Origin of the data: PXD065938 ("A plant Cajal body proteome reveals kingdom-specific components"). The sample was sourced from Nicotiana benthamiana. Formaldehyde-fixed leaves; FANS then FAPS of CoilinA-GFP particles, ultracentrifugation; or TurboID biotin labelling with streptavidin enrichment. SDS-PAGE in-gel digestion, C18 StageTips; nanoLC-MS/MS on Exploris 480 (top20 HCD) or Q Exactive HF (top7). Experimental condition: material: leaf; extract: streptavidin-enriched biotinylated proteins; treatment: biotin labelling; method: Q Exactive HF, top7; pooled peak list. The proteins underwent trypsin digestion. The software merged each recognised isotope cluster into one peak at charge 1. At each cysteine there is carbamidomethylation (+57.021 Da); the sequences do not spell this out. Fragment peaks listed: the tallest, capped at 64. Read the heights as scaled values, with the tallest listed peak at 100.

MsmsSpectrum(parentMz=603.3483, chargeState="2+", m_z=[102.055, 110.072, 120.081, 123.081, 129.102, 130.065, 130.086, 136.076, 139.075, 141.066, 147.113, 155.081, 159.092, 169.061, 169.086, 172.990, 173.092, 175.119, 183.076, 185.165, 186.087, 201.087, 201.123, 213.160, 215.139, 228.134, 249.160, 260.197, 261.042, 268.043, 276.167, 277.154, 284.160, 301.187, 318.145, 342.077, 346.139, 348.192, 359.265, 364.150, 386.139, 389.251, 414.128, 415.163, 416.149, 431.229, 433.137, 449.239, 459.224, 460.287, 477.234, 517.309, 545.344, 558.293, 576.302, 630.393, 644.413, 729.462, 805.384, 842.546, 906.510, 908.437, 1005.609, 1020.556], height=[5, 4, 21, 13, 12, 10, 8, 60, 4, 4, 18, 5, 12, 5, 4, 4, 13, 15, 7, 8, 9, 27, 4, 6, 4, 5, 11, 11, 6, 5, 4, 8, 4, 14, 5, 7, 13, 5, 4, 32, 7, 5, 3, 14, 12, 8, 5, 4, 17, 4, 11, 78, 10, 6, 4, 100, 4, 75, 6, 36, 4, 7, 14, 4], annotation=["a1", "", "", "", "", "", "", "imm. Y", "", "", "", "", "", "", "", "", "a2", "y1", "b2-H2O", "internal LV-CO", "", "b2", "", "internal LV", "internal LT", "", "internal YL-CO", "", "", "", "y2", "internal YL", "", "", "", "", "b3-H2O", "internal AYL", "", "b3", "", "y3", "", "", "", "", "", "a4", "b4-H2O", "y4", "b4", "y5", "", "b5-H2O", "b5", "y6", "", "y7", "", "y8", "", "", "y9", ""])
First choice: EAYLVLGALTR 0.99
Mods: none
Theoretical neutral mass: 1204.6816 Da
Backbone bonds with an ion: 9 of 10